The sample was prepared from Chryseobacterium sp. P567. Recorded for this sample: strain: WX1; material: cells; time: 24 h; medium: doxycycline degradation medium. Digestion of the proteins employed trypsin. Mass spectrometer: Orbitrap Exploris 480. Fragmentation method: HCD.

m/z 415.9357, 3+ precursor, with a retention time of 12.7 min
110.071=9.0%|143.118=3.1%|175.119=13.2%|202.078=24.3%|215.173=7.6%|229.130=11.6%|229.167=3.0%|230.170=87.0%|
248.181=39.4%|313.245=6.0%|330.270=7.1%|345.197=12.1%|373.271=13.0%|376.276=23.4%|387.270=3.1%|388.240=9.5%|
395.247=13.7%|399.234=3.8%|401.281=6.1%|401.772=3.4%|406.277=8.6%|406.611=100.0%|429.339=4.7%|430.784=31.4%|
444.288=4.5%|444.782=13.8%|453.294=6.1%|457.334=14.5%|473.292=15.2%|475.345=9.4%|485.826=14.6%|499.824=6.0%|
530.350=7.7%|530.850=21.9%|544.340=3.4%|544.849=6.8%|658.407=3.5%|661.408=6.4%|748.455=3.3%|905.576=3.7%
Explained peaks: [(376.276, "y_1 +K[+229.1629]"), (475.345, "y_2 +V"), (661.408, "y_4 +DA"), (457.334, "b_2 +K[+229.1629]V"), (330.270, "a_1"), (429.339, "a_2"), (230.170, "tag ion")]
Possible sequences:
- K[+229.1629]VQDAVK[+229.1629] 75%
Observed mass: 1244.785 Da